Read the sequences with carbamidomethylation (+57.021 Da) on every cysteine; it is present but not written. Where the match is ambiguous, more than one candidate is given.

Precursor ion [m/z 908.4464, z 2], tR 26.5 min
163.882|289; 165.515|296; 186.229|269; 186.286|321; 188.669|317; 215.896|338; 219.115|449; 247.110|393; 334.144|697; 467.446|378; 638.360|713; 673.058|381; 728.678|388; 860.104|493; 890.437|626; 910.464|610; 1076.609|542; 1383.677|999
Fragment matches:
* 334.144 = b(3)
* 638.360 = y(6)
* 910.464 = y(9)
* 1383.677 = y(14)
Ranking:
* SVM[+15.9949]VSSGEINGTPVHASK (0.60)
* another sequence or form (0.40)
Measured neutral mass: 1814.878 Da

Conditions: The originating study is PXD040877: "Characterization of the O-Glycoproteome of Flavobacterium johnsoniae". The sample was obtained from Flavobacterium johnsoniae UW101. Conditions of this sample: strain: UW101; extract: SDS-PAGE gel bands, trypsin digest. Digestion: trypsin. Instrument used: Orbitrap Fusion Lumos.